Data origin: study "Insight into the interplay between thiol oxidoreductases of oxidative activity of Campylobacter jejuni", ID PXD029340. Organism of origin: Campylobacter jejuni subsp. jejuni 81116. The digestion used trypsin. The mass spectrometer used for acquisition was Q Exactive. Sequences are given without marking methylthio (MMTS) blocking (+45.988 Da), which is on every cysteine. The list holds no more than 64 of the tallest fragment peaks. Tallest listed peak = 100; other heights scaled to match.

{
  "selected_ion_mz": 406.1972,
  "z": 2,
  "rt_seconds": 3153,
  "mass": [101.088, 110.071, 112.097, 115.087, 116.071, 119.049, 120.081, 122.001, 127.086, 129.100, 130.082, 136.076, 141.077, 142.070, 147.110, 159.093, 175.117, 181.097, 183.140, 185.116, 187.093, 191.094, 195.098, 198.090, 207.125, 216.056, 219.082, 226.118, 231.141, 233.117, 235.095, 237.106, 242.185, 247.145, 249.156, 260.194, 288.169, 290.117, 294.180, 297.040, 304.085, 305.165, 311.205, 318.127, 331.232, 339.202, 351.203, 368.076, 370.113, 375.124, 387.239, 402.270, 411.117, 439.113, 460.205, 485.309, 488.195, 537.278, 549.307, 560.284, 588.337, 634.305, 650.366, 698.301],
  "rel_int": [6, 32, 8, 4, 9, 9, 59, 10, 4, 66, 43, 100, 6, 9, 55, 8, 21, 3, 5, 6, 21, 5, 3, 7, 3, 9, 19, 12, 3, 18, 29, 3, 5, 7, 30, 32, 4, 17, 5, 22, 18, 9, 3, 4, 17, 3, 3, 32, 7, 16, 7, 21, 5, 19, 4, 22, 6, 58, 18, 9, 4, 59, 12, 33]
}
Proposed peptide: LCM[Oxidation]AALK, 90%
Molecular formula: C33H62N8O9S3
Monoisotopic mass: 810.3802 Da
Precursor error: -0.4 ppm
Matched intensity: 28%
Bonds covered: 5 of 6
Residues the ladder does not order: L6-K7
Identified fragments: y1-H2O (129.100), y6-CH4SO (634.305), y6 (698.301), y2 (260.194), a2 (235.095), y5-CH4SO (485.309), y4 (402.270), y5 (549.307), y3 (331.232), b5-CH4SO (488.195), y2-H2O (242.185)